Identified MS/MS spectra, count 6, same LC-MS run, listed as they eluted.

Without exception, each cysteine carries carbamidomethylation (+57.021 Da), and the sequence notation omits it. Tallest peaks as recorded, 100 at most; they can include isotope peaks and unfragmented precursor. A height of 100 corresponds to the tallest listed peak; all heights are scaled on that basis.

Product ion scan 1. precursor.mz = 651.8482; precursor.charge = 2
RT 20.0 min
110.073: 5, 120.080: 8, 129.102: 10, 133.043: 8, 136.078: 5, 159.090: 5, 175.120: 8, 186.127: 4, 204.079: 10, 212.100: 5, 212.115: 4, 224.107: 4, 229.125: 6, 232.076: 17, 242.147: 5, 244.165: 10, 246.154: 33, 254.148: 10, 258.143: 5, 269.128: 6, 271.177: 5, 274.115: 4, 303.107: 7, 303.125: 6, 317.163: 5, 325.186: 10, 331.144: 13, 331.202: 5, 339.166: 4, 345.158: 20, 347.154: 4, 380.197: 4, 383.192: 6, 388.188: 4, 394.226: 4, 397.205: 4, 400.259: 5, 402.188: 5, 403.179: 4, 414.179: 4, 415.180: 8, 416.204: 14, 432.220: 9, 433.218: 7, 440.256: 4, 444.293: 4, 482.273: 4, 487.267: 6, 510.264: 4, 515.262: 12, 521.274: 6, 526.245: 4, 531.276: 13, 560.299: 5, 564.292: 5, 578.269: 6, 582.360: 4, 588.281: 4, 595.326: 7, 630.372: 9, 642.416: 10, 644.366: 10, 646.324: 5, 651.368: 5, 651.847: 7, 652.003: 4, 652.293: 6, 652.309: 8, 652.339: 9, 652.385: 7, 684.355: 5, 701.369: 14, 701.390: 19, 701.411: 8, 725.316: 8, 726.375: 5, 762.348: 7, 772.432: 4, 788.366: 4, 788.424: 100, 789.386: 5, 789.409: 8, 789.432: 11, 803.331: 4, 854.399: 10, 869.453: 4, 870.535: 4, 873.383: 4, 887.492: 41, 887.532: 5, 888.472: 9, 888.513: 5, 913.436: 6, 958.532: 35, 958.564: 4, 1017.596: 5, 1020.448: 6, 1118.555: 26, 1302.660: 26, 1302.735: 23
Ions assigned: 175.120 y1; 246.154 y2; 432.220 y4; 644.366 y6; 701.390 y7; 788.424 y8; 887.492 y9; 958.532 y10; 1118.555 y11; 345.158 b3; 416.204 b4; 515.262 b5; 229.125 y2-NH3; 684.355 y7-NH3; 317.163 a3; 487.267 a5; 651.847 p++; 258.143 internal AVS; 331.144 internal CAV; 133.043 immonium C(cam); 789.432 y8 M+1
Best hit: IACAVSGLVADAR
Estimated probability: 0.90
Mods: only the fixed ones
Error: +4.4 ppm

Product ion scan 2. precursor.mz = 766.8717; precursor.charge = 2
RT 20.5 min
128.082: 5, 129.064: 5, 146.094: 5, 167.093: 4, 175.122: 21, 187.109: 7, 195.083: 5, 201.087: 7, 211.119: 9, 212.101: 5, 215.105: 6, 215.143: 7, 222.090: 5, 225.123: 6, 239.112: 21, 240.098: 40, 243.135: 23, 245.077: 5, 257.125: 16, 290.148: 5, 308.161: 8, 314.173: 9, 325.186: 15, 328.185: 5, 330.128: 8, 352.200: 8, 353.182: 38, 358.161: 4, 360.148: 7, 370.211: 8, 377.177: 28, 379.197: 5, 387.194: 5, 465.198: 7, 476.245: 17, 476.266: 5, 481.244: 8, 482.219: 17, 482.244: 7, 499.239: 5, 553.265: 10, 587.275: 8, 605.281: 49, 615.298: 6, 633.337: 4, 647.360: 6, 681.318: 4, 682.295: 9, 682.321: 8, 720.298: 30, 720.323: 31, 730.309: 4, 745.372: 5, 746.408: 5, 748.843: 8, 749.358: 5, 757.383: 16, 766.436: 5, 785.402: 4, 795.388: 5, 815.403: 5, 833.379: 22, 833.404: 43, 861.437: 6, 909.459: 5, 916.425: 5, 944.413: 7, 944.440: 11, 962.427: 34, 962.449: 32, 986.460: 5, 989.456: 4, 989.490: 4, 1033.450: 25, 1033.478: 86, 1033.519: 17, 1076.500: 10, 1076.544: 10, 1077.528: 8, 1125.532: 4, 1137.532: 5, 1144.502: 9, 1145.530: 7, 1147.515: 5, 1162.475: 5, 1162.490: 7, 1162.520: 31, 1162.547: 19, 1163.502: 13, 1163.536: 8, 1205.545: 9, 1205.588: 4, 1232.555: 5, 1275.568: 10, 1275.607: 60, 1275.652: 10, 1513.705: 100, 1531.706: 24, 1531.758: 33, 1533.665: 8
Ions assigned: 175.122 y1; 290.148 y2; 377.177 y3; 476.245 y4; 605.281 y5; 720.323 y6; 833.404 y7; 962.449 y8; 1033.478 y9; 1162.520 y10; 1275.607 y11; 257.125 b2; 370.211 b3; 360.148 y3-NH3; 587.275 y5-H2O; 815.403 y7-H2O; 944.440 y8-H2O; 1144.502 y10-H2O; 239.112 b2-H2O; 240.098 b2-NH3; 352.200 b3-H2O; 353.182 b3-NH3; 481.244 b4-H2O; 482.219 b4-NH3; 553.265 b5-NH3; 681.318 b6-H2O; 682.295 b6-NH3; 795.388 b7-NH3; 1137.532 b10-H2O; 187.109 internal VS; 201.087 internal EA; 225.123 internal LE-H2O; 243.135 internal LE; 245.077 internal DE; 314.173 internal LEA; 358.161 internal ELD; 682.321 b6-H2O M+1
Best hit: QQLEAELDEVSDR isolated at M+1
Estimated probability: 0.90
Mods: none

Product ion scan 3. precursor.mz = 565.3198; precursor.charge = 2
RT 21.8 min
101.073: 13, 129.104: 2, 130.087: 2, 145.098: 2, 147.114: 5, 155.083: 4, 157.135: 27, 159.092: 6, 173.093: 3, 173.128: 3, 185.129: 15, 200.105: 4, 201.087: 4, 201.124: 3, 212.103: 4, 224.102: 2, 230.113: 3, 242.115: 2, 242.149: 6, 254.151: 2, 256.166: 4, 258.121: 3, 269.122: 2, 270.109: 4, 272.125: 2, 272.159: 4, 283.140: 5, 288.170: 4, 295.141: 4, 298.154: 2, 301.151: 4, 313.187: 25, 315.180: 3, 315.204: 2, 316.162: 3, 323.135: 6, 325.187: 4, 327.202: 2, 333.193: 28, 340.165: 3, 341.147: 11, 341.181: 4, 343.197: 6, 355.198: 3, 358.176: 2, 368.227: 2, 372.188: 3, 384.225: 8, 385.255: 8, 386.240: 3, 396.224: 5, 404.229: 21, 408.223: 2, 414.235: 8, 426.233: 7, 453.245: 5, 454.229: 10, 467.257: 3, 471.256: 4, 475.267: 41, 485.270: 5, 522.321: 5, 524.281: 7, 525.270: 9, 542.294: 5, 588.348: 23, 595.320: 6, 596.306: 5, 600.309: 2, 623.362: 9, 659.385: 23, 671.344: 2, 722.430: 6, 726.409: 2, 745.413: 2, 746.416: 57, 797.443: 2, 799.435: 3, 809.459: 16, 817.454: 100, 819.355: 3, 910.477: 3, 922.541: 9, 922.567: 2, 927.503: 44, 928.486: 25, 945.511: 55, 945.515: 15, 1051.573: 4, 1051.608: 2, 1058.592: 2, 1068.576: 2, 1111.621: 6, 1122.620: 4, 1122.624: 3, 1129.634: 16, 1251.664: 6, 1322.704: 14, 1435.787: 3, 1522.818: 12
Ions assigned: 147.114 y1; 333.193 y2; 404.229 y3; 475.267 y4; 588.348 y5; 659.385 y6; 746.416 y7; 817.454 y8; 945.515 y9; 1058.592 y10; 185.129 b2; 313.187 b3; 384.225 b4; 471.256 b5; 542.294 b6; 726.409 b8; 797.443 b9; 130.087 y1-NH3; 315.180 y2-H2O; 316.162 y2-NH3; 799.435 y8-H2O; 927.503 y9-H2O; 928.486 y9-NH3; 453.245 b5-H2O; 454.229 b5-NH3; 524.281 b6-H2O; 525.270 b6-NH3; 157.135 a2; 1129.634 p; 200.105 internal QA; 212.103 internal ASA-H2O; 230.113 internal ASA; 242.149 internal LQ; 254.151 internal SAI-H2O; 256.166 internal AIA; 272.159 internal SAI; 327.202 internal AIAA; 343.197 internal ASAI; 159.092 immonium W
Best hit: ALQASAIAAWK
Estimated probability: 0.99
Mods: none
Error: -3.6 ppm
Likely co-fragmented peptide: ATSLAEAELSVTHPIR, charge 3, m/z 565.64; its peaks: 173.093 b2; 385.255 y3; 623.362 y5; 722.430 y6; 809.459 y7; 922.541 y8; 1122.624 y10; 1251.664 y11; 1322.704 y12; 1435.787 y13; 1522.818 y14

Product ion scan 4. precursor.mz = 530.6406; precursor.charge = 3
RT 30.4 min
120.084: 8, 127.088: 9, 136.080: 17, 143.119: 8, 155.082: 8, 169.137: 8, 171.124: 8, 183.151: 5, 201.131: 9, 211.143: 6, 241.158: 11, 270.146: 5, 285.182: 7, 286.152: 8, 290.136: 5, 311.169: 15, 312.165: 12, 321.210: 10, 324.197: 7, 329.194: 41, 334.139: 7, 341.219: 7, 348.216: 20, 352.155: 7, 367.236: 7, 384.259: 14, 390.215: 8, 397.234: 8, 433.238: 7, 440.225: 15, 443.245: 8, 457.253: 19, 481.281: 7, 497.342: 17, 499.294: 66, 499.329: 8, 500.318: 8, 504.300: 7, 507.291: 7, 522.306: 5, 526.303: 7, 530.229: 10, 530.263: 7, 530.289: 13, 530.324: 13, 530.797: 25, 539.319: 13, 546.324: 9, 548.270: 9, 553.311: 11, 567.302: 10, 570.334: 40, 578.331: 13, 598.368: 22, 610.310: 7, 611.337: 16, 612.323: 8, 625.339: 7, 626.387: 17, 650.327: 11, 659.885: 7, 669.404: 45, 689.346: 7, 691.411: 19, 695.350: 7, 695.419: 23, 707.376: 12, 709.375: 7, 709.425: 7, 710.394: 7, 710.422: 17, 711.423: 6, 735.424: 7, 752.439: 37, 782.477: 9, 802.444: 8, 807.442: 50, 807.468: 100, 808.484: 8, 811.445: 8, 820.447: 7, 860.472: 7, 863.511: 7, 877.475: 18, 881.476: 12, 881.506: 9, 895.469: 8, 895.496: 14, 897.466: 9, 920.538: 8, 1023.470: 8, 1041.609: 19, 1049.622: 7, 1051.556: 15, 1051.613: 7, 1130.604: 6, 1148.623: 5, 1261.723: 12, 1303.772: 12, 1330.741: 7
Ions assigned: 329.194 y3; 499.294 y5; 598.368 y6; 695.419 y7; 348.216 y7++; 752.439 y8; 881.476 y9; 526.303 y11++; 659.885 y14++; 710.394 y15++; 539.319 b6; 709.425 b8; 895.496 b10; 1148.623 b13; 1261.723 b14; 312.165 y3-NH3; 735.424 y8-NH3; 311.169 b4-H2O; 578.331 b7-H2O; 691.411 b8-H2O; 820.447 b9-H2O; 877.475 b10-H2O; 1130.604 b13-H2O; 143.119 a2; 367.236 internal PVGL
Best hit: GLTGPIGLEGPVGLPGR
Estimated probability: 0.90
Mods: none
Error: +3.9 ppm

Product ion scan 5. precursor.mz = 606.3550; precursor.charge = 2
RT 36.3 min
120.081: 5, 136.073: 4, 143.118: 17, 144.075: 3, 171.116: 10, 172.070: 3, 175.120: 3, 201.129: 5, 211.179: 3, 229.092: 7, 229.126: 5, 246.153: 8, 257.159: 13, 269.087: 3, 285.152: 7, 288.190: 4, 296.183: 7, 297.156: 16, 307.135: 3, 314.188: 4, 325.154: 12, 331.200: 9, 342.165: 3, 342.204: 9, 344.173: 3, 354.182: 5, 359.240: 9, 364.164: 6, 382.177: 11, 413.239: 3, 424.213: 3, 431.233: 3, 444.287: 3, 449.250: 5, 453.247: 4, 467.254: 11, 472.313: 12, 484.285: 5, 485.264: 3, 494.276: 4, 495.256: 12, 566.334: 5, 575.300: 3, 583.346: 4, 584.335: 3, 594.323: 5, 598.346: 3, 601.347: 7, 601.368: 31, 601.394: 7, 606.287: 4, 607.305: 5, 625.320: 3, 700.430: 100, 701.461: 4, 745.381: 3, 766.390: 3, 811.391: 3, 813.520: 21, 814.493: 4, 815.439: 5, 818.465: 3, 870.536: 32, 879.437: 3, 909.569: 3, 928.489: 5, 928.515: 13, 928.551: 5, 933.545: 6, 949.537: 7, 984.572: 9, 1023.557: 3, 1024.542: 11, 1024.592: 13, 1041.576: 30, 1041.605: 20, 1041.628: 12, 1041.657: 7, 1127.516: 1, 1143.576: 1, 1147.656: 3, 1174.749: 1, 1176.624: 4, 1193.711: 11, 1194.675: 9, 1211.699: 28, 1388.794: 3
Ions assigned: 175.120 y1; 246.153 y2; 359.240 y3; 601.368 y5; 700.430 y6; 813.520 y7; 870.536 y8; 984.572 y9; 1041.605 y10; 171.116 b2; 229.126 y2-NH3; 583.346 y5-H2O; 584.335 y5-NH3; 342.204 y6-NH3++; 484.285 y9-NH3++; 1024.592 y10-NH3; 325.154 b4-NH3; 382.177 b5-NH3; 494.276 b6-H2O; 495.256 b6-NH3; 594.323 b7-NH3; 949.537 b10-NH3; 143.118 a2; 144.075 internal GN-CO; 172.070 internal GN; 229.092 internal GNG
Best hit: GIGNGIVELLAR
Estimated probability: 0.99
Mods: none
Error: -6.5 ppm

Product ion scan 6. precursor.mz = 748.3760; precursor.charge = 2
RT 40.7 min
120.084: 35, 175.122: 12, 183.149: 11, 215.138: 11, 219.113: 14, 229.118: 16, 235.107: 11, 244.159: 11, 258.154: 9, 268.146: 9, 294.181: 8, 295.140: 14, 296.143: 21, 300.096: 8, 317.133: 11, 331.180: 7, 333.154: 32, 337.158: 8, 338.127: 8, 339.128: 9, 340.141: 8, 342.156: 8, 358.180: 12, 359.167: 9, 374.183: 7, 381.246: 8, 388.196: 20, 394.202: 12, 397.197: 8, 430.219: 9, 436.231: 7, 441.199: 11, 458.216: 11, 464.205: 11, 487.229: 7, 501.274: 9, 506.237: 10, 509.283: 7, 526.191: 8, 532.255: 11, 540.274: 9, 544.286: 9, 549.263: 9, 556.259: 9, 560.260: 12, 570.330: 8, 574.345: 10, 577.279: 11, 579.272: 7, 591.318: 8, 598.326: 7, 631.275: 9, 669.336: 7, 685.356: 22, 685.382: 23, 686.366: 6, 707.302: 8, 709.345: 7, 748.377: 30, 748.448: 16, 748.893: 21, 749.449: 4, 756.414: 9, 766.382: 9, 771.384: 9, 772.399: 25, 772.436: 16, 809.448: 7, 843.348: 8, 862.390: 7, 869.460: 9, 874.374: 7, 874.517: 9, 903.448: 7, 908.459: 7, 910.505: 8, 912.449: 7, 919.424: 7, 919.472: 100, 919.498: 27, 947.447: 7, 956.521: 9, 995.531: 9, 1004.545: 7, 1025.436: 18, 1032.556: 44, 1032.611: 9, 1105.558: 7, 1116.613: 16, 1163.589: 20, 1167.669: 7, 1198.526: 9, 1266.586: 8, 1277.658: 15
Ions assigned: 175.122 y1; 685.382 y5; 772.399 y6; 919.472 y7; 1032.556 y8; 1163.589 y9; 1277.658 y10; 219.113 b2; 333.154 b3; 464.205 b4; 577.279 b5; 458.216 y3-NH3; 560.260 b5-NH3; 748.377 p++; 120.084 immonium F
Best hit: FANMIFSPLWNR
Estimated probability: 0.99
Mods: none
Error: -4.5 ppm

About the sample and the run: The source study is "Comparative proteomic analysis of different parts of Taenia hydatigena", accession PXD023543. The sample comes from Taenia hydatigena. The study compares the proteomes of two parts of the larval cyst (Cysticercus tenuicollis) of the canine tapeworm Taenia hydatigena: the scolex (CS) and the cyst without the scolex (CWS). The cysts were collected from the mesentery of slaughtered sheep and profiled by label-free LC-MS/MS, with selected proteins validated by Western blotting. For digestion, trypsin was used. Measured on TripleTOF 5600.